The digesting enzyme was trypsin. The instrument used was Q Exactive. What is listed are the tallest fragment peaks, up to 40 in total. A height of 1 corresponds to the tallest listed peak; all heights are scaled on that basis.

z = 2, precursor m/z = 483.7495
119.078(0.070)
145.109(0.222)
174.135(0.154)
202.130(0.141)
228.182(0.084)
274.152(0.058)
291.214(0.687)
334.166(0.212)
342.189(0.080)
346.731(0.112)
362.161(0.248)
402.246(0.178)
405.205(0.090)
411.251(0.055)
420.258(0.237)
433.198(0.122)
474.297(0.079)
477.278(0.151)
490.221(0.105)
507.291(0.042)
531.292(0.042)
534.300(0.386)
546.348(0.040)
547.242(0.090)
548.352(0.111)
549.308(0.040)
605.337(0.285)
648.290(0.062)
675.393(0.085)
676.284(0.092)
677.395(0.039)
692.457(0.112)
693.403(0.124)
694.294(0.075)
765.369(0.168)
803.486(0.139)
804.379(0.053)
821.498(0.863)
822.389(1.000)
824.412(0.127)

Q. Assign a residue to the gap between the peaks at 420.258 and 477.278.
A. Gap: 57.020 | Match: glycine (G) | Residue mass: 57.021

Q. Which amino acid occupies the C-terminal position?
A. K = lysine.

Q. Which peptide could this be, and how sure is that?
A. (itraq4)-GC(cam)AGGEK(itraq4) [almost certain]

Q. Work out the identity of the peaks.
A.
145.11: cleaved tag
174.14: a1
202.13: b1
291.21: y1
334.17: a2
362.16: b2
402.25: y2-H2O
405.21: a3
420.26: y2
433.20: b3
477.28: y3
490.22: b4
534.30: y4
547.24: b5
605.34: y5
648.29: a6
676.28: b6
765.37: y6

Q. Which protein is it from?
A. Heat shock-related 70 kDa protein 2 (Hspa2, P17156), residues 190 to 196 (not unique: other genes encoding it, 1).

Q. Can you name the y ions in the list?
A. y1, y2, y3, y4, y5 and y6.

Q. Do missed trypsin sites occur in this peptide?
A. No missed cleavages.